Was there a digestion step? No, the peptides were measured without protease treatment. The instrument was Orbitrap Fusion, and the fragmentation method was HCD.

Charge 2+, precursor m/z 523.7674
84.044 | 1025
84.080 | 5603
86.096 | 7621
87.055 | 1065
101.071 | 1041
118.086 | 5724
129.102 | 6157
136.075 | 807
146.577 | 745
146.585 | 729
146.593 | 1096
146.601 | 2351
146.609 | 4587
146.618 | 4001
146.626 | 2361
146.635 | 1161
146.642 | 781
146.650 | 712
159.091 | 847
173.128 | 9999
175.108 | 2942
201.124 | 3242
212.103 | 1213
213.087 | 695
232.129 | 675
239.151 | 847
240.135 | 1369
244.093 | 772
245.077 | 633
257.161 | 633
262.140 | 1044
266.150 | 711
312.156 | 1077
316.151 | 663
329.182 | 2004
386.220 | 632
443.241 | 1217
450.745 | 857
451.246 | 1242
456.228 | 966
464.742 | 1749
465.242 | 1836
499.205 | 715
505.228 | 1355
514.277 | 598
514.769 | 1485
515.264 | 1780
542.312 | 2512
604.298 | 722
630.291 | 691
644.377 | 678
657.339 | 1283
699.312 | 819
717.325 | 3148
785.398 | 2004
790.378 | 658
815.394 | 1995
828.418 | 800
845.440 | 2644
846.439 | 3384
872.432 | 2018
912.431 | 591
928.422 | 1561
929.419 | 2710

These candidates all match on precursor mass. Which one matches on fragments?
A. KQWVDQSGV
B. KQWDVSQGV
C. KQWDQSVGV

Answer: A
Matching b and y ions: 12 for A, 8 for B and 7 for C.

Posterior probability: 0.99
What each peak is:
mz,ion
118.086,y1
175.108,y2
262.140,y3
505.228,y5
604.298,y6
790.378,y7
257.161,b2
443.241,b3
542.312,b4
657.339,b5
785.398,b6
872.432,b7
239.151,b2-H2O
240.135,b2-NH3
912.431,b8-NH3
456.228,b8-H2O++
514.769,parent-H2O++
84.044,imm Q-NH3
84.080,imm K-NH3
101.071,imm Q
159.091,imm W